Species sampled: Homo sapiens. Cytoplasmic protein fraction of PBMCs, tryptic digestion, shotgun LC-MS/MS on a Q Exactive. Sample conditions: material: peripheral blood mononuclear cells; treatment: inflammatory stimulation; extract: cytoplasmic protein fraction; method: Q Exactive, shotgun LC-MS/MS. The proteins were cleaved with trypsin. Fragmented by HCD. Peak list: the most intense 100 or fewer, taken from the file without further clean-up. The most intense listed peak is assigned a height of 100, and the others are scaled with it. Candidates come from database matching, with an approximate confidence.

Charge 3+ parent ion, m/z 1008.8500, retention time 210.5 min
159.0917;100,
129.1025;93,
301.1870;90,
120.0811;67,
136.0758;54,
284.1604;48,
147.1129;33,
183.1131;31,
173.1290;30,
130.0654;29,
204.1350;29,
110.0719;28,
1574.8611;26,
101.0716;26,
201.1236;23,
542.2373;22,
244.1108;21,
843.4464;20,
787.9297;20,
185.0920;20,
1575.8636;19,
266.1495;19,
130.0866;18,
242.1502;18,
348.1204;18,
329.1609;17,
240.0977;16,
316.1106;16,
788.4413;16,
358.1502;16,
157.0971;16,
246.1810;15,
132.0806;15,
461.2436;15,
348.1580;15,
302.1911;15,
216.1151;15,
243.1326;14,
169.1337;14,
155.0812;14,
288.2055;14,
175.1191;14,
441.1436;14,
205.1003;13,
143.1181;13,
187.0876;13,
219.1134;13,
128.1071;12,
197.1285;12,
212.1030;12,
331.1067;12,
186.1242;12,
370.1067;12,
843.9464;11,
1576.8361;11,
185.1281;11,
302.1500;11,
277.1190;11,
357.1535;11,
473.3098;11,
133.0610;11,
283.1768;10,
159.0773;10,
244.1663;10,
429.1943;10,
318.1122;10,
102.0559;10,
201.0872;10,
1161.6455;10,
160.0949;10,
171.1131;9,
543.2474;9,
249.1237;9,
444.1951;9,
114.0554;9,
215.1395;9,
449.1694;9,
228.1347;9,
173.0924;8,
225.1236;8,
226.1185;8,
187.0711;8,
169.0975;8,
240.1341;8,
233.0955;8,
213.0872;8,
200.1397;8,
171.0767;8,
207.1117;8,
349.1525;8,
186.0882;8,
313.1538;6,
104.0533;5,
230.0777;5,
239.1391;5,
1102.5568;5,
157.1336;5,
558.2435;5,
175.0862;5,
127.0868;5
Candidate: VTTMDAELEFAIQPNTTGKQLFDQVVK as its M+1 isotope
ID confidence: probable
Runners-up: VTTMDAELEFAIQ[+0.9840]PNTTGKQLFDQVVK (outside chance)
The extra dalton could be deamidation or an isotope peak.
Modifications: none; Formula: C134H215N33O44S; Intensity explained: 34%; Cleavages seen: 6 of 26; Order taken from the database: V1-T2, T3-Q13, P14-D23
Peak identities, taking the likeliest candidate: 101.0716 imm(Q); 102.0559 imm(E); 104.0533 imm(M); 120.0811 imm(F); 129.1025 y1-H2O; 130.0866 y1-NH3; 147.1129 y1; 173.1290 y3++; 183.1131 b2-H2O; 201.1236 b2; 246.1810 y2; 284.1604 b3-H2O; 318.1122 int MDA; 348.1204 int TMD; 348.1580 int EFA; 449.1694 int TTMD; 461.2436 int LEFA; 473.3098 y4; 787.9297 y14++; 843.4464 y15-NH3++; 843.9464 y15-NH3++ M+1; 1574.8611 y14; 1575.8636 y14 M+1